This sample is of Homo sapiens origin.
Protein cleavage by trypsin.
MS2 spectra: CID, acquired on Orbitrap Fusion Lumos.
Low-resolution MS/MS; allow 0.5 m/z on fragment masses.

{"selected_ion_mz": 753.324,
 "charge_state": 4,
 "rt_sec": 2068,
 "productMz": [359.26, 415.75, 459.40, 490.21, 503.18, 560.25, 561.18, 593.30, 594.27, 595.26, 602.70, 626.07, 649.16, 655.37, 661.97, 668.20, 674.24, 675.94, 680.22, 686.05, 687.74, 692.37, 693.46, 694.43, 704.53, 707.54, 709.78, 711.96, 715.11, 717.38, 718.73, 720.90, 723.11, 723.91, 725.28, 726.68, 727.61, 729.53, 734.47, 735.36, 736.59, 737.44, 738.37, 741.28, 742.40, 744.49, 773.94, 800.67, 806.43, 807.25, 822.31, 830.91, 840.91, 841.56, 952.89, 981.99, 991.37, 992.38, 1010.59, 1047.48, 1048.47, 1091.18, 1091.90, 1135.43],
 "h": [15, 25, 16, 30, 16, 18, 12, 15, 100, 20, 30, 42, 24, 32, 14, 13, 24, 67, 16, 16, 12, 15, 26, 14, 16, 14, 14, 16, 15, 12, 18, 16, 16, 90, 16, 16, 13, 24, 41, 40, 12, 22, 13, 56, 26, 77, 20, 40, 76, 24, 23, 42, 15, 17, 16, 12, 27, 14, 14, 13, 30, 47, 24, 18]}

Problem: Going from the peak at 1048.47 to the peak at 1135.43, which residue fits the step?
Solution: The spacing of 86.96 matches serine (S), whose residue mass is 87.03.

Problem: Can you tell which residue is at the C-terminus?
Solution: R, arginine.

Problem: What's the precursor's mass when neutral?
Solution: 3009.267 Da, found by subtracting 1.00728 from the m/z and multiplying the difference by 4.

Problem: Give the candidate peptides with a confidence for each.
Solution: [+304.2071]-SSDVHSSGSSDAHMDASGPSDSDMPSR (confidence 0.99)

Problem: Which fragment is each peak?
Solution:
359.26,y3
415.75,b5++
459.40,b6++
490.21,y4
594.27,b3
595.26,b3 M+1
626.07,b16+++
674.24,y6-H2O or b18+++
675.94,b11++
692.37,y6
726.68,y14++
806.43,y24+++
807.25,y7
830.91,y16++
981.99,b17++
991.37,y9
992.38,y9 M+1
1010.59,b18++
1047.48,y21++
1048.47,y10
1091.18,y22++
1135.43,y11

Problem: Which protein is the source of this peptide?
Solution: U2 snRNP-associated SURP motif-containing protein (U2SURP, O15042), residues 18 to 44.